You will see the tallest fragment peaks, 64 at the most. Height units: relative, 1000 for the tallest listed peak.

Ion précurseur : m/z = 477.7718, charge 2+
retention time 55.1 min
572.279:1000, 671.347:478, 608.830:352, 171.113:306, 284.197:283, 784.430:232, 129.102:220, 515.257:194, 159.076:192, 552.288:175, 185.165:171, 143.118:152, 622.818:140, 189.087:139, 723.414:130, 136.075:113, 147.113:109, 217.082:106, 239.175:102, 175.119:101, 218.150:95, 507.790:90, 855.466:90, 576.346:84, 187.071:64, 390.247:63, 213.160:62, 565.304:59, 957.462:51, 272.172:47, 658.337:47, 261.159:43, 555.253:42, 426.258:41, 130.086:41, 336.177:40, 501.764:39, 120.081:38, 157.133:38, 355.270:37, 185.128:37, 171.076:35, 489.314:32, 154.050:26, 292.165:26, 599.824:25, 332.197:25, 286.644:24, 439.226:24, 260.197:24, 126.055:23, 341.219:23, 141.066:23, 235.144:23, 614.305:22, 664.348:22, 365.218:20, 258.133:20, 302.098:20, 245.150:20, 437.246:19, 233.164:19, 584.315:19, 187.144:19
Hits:
- VALVGPNER [0.99]
Molecular formula: C41H71N13O13
Monoisotopic mass: 953.5294 Da
Precursor error: -0.4 ppm
Explained intensity: 52%
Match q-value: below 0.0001
Order not shown by the fragments: P6-E8
Explained peaks: a2 (143.12), int AL-28 (157.13), b2 (171.11), y1 (175.12), int AL (185.13), int LV-28 (185.17), int LV (213.16), y4^2 (258.13), b3 (284.20), y5^2 (286.64), y6^2 (336.18), int ALVG (341.22), y4 (515.26), y5-17 (555.25), y5 (572.28), y6 (671.35), y7 (784.43), y8 (855.47)

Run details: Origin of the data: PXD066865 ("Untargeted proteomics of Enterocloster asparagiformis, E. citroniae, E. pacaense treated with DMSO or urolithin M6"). The sample: material: cell lysate; treatment: vehicle (DMSO); time: 4 h. The proteins had been digested by trypsin. The instrument was Orbitrap Fusion.